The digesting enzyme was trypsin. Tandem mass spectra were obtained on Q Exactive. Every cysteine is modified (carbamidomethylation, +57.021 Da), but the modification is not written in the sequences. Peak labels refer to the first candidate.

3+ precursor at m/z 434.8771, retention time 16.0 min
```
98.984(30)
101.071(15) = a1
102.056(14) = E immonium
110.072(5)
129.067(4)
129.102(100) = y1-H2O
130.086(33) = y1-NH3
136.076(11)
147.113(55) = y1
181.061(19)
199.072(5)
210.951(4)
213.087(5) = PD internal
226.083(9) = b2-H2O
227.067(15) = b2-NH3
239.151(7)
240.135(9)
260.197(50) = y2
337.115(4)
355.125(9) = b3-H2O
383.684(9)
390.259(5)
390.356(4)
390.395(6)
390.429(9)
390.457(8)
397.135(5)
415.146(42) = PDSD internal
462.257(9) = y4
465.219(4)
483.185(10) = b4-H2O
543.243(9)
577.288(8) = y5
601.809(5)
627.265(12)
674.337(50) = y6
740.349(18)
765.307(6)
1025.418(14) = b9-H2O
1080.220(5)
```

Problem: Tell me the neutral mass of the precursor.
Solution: From (m/z − 1.00728) × 3 we get 1301.609 Da.

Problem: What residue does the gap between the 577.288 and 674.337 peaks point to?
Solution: Between the peaks lies a gap of 97.049, matching proline (P), for which the residue mass is 97.053.

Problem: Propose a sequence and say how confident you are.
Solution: QDEQKPDSDIK, very strong, 99%

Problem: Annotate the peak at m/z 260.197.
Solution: What appears at m/z 260.197 is y2, namely the last 2 residues (IK), charge 1+.

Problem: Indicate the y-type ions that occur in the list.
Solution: y1, y2, y4, y5 and y6.